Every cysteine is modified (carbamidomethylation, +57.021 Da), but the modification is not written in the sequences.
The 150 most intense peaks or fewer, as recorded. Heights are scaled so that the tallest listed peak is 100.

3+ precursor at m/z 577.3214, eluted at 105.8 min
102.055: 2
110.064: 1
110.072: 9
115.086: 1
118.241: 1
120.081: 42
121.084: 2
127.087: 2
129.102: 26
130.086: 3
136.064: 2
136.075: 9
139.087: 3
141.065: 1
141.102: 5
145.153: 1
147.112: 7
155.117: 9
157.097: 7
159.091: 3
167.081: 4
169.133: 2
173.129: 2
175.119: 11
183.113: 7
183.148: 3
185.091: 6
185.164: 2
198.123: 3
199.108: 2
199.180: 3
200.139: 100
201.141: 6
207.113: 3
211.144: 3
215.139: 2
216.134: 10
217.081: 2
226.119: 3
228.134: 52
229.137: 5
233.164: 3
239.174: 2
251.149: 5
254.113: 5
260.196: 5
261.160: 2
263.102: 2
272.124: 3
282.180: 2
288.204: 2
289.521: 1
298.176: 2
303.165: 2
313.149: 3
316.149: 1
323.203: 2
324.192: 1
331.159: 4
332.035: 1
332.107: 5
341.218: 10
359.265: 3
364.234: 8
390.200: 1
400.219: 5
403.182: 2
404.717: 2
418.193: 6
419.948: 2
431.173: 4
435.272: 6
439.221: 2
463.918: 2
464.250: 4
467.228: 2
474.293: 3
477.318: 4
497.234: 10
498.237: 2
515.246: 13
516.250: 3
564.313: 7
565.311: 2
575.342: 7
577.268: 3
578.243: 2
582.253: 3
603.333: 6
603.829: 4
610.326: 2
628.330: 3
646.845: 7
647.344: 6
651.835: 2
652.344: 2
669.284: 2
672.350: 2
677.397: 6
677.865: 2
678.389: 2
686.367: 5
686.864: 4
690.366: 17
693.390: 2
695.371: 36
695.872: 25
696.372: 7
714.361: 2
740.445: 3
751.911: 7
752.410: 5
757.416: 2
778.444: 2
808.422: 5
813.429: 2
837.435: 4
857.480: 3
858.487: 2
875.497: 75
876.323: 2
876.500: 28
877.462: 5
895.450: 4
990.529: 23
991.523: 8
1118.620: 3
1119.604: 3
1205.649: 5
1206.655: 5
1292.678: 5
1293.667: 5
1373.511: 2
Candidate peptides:
- NIIPSSKDPTLEFLR (confidence 0.99)
Precursor error: +0.8 ppm
Explained intensity: 68%
Bonds covered: 13 of 14
Protein match: Mitochondrial 2-oxodicarboxylate carrier (Slc25a21, Q8BZ09)
Location: 194-208
Residues the ladder does not order: N1-I2
Assigned peaks: y1 175.119, y2 288.204, y3 435.272, y4 564.313, y5 677.397, y6 778.444, y7 875.497, y8 990.529, y9 1118.620, y10 1205.649, y10++ 603.333, y11 1292.678, y11++ 646.845, y12++ 695.371, y12+++ 463.918, y13++ 751.911, b2 228.134, b3 341.218, y7-H2O 857.480, y12-H2O++ 686.367, b3-NH3 324.192, a2 200.139, int. PS-CO 157.097, int. PS-H2O 167.081, int. IP-CO 183.148, int. PS 185.091, int. SK-H2O 198.123, int. PT 199.108, int. IP 211.144, int. TL 215.139, int. SK 216.134, int. FL-CO 233.164, int. PSS-H2O 254.113, int. FL 261.160, int. PSS 272.124, int. IPS 298.176, int. SSK 303.165, int. SKD-H2O 313.149, int. SKD 331.159, int. LEF 390.200, int. PSSK 400.219, int. SSKD 418.193, int. PSSKD 515.246, Imm-E 102.055, Imm-F 120.081, Imm-F isotope 121.084, a2 isotope 201.141, b2 isotope 229.137, int. PSSKD isotope 516.250, y10++ isotope 603.829, y11++ isotope 647.344, y12-H2O++ isotope 686.864, y12++ isotope 695.872, y12++ 2nd isotope 696.372, y13++ isotope 752.410, y7-H2O isotope 858.487, y7 isotope 876.500, y10 isotope 1206.655

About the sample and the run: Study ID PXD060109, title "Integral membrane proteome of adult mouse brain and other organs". Derived from Mus musculus. Sample conditions: genotype: wild type; material: kidney; extract: integral membrane fraction (carbonate-extracted); time: adult. Cleaved with trypsin.